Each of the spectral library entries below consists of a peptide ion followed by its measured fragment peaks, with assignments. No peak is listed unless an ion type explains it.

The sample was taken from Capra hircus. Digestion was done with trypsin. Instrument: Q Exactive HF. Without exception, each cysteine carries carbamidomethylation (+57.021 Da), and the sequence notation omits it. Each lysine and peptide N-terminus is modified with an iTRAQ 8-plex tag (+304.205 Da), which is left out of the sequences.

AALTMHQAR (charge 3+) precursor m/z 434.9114
376.246,1000 b1; 447.283,880 b2; 110.071,780 immonium H; 511.273,441 y4; 175.119,314 y1;
374.215,303 y3; 256.141,283 y4^2+; 104.053,278 immonium M; 743.364,255 y6; 560.363,192 b3;
266.126,188 int HQ; 642.314,184 y5; 246.156,140 y2; 419.292,126 a2; 158.093,123 y1-NH3;
305.211,118 intact tag; 269.108,109 int MH; 494.248,98 y4-NH3; 348.251,87 a1; 357.190,80 y3-NH3;
643.412,74 b4-H2O; 532.374,67 a3; 661.416,62 b4; 370.154,62 int TMH; 112.087,57 immonium R-NH3;
927.476,36 y8; 101.071,34 immonium Q; 397.164,33 int MHQ; 229.129,31 y2-NH3; 856.443,29 y7;
725.350,29 y6-H2O
Reliability: 99%

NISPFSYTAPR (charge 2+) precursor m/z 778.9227
419.252,1000 b1; 938.472,551 y8; 1025.502,547 y9; 255.145,404 y2-NH3; 1138.592,292 y10;
619.370,254 b3; 272.172,247 y2; 175.119,200 y1; 532.339,194 b2; 504.341,184 a2;
136.076,182 immonium Y; 332.161,171 int SPF; 314.151,145 int SPF-H2O; 343.209,144 y3; 601.359,143 b3-H2O;
245.129,114 int PF; 694.353,112 y6; 217.133,101 int PF-CO; 326.184,101 y3-NH3; 391.258,96 a1;
950.518,92 b6; 112.087,84 immonium R-NH3; 444.258,79 y4; 305.211,77 intact tag; 841.418,75 y7;
158.093,63 y1-NH3; 863.486,61 b5; 607.319,58 y5; 932.510,54 b6-H2O; 1007.506,53 y9-H2O;
667.312,53 int PFSYTA
Reliability: 99%

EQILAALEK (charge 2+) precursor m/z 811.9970
562.309,1000 b2; 434.250,780 b1; 675.393,648 b3; 859.518,484 b5; 451.319,472 y1;
788.478,467 b4; 930.556,310 b6; 305.208,293 intact tag; 647.408,248 a3; 835.516,182 y5;
764.479,174 y4; 580.357,134 y2; 406.257,120 a1; 693.439,116 y3; 948.596,114 y6;
534.314,112 a2; 101.071,108 immonium Q; 1172.682,87 b8; 1043.629,86 b7; 102.055,72 immonium E
Reliability: 99%

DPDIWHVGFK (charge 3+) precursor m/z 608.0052
110.071,1000 immonium H; 420.235,522 b1; 632.314,346 b3; 159.091,314 immonium W; 745.400,210 b4;
655.403,169 y3; 451.314,109 y1; 931.481,95 b5; 209.140,77 int HV-CO; 754.477,68 y4;
213.087,59 int PD; 305.210,59 intact tag; 717.404,45 a4; 237.135,41 int HV; 324.145,33 int WH;
891.536,25 y5; 468.265,24 y9^3+; 437.226,21 int IWH; 129.102,21 int VG-CO; 157.098,20 int VG;
598.378,20 y2; 296.150,18 int WH-CO
Reliability: 99%

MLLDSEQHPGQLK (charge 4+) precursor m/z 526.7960
436.249,1000 b1; 110.071,667 immonium H; 549.334,499 b2; 846.531,396 y5; 451.314,356 y1;
305.209,240 intact tag; 101.071,202 immonium Q; 408.255,138 a1; 283.141,114 int PGQ; 104.053,112 immonium M;
564.399,110 y2; 521.341,109 a2; 749.484,77 y4; 235.119,62 int HP; 102.055,61 immonium E;
423.769,56 y5^2+; 229.119,56 int LD; 217.081,52 int SE; 492.298,41 y6^2+; 721.877,39 y10^2+;
662.415,36 b3; 199.072,36 int SE-H2O
Reliability: 99%

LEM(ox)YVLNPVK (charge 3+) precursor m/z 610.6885
136.076,1000 immonium Y; 694.371,981 b3; 451.314,838 y1; 418.294,715 b1; 857.437,619 b4;
547.338,563 b2; 647.434,536 y3; 630.373,299 b3-CH4SO; 305.209,287 intact tag; 169.134,268 int PV-CO;
550.385,251 y2; 829.441,227 a4; 277.086,218 int EM(ox); 793.437,188 b4-CH4SO; 324.222,158 y3^2+;
956.505,158 b5; 892.511,125 b5-CH4SO; 761.481,90 y4; 390.300,70 a1; 197.129,65 int PV;
228.136,65 int LN; 259.073,51 int EM(ox)-H2O
Reliability: 99%